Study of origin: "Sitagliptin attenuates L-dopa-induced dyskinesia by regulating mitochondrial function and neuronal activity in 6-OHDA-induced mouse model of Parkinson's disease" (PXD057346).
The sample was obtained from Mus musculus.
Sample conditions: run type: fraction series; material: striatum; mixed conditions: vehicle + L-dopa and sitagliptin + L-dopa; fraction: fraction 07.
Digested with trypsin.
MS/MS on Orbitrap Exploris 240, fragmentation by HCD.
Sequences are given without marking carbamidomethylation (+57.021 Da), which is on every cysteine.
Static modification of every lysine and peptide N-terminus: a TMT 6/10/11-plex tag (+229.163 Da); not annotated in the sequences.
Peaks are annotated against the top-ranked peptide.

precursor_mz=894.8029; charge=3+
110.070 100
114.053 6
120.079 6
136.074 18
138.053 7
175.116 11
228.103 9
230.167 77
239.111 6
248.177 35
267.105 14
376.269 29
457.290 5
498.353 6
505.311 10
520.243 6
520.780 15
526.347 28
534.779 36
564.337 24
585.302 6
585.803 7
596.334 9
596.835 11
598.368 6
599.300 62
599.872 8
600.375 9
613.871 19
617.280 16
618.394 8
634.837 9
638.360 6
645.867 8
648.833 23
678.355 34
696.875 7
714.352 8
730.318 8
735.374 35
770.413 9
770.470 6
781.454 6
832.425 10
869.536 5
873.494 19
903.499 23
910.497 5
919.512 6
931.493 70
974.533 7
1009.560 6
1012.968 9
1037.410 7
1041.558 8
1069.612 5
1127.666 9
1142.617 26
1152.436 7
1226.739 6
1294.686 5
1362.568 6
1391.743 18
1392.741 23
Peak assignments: y7 (617.280), y8 (974.533), y10 (1142.617), b4 (678.355), b5 (735.374), b6 (832.425), b7 (931.493), b8++ (534.779), b9++ (599.300), b10++ (648.833), b11++ (714.352), a7 (903.499), internal HE-CO (239.111), internal HE (267.105), internal PAK (526.347), immonium H (110.070), immonium Y (136.074), cleaved tag (230.167)
Match: GLYDGPVHEVMLPAKPGSGTQA - 99%
Modifications: only the fixed ones; Precursor mass error: -14.3 ppm; Intensity explained: 56%; Bonds covered: 11 of 21; From protein: Dihydropyrimidinase-related protein 4 (Dpysl4, O35098); Precursor neutral mass: 2681.387 Da; Order not shown by the fragments: G1-D4, P13-A14, P16-A22